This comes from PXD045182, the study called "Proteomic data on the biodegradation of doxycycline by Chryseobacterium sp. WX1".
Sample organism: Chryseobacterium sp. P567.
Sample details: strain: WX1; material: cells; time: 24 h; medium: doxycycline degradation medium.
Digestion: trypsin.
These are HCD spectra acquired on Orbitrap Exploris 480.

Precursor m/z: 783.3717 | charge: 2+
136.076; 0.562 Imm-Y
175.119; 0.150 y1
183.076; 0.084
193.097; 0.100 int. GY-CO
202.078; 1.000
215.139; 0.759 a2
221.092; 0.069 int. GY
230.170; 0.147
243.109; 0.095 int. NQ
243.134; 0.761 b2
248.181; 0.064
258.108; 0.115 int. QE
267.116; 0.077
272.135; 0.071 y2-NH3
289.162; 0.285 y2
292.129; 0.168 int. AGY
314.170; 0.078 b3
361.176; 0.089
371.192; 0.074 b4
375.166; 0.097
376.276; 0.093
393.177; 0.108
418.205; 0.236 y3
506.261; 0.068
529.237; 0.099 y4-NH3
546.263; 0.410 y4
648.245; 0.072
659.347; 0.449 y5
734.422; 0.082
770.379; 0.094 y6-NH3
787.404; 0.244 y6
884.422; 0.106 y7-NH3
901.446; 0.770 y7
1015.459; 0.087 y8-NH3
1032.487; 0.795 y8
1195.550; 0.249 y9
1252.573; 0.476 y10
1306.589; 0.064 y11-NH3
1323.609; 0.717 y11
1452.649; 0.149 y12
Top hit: IEAGYMNQIQENR
Estimated confidence: confident
Alternative assignments: nothing close
Modified residues: none
Molecular formula: C65H104N20O23S
Backbone bonds with an ion: 12 of 12
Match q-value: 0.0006
Observed mass: 1564.729 Da
Order taken from the database: none